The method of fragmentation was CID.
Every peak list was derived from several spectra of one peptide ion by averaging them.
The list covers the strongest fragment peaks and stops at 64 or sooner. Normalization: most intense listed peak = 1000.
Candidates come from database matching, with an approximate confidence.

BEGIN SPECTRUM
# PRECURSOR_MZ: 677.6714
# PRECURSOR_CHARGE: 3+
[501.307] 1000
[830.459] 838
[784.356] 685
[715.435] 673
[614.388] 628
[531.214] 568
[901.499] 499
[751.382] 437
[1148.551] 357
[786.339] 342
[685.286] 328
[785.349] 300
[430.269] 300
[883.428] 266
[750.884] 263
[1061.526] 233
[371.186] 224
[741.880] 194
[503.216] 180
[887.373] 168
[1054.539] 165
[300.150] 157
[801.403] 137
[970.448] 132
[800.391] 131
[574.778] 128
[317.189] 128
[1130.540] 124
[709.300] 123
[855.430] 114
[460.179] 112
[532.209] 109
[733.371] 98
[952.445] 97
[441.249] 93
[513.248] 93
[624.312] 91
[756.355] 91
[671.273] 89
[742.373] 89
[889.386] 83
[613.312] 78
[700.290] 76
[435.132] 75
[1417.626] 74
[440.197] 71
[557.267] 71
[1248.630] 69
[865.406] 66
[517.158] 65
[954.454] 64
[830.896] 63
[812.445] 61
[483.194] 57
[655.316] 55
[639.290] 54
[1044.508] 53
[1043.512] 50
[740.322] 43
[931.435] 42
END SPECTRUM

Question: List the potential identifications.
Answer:
1) LDAAC[Carbamidomethyl]PGVVSC[Carbamidomethyl]ADTLALAAR, probability 99%

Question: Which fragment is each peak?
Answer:
317.189 y(3)
430.269 y(4)
501.307 y(5)
614.388 y(6)
715.435 y(7)
830.459 y(8)
901.499 y(9)
1061.526 y(10)
1148.551 y(11)
574.778 y(11)++
624.312 y(12)++
750.884 y(15)++
830.896 y(16)++
300.150 b(3)
371.186 b(4)
531.214 b(5)
685.286 b(7)
784.356 b(8)
883.428 b(9)
970.448 b(10)
812.445 y(8)-H2O
1043.512 y(10)-H2O
1044.508 y(10)-NH3
1130.540 y(11)-H2O
741.880 y(15)-H2O++
742.373 y(15)-NH3++
865.406 b(9)-H2O
952.445 b(10)-H2O
503.216 a(5)
756.355 a(8)
855.430 a(9)
532.209 b(5) isotope
751.382 y(15)++ isotope
785.349 b(8) isotope

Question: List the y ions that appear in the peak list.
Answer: y3, y4, y5, y6, y7, y8, y9, y10, y11, y12, y15 and y16.

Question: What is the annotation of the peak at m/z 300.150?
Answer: mz=300.150; ion=b(3); description=the first 3 residues (LDA), charge 1+

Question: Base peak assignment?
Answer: m/z 501.307: y(5), the last 5 residues (ALAAR), charge 1+.

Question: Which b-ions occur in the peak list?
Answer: b3, b4, b5, b7, b8, b9 and b10.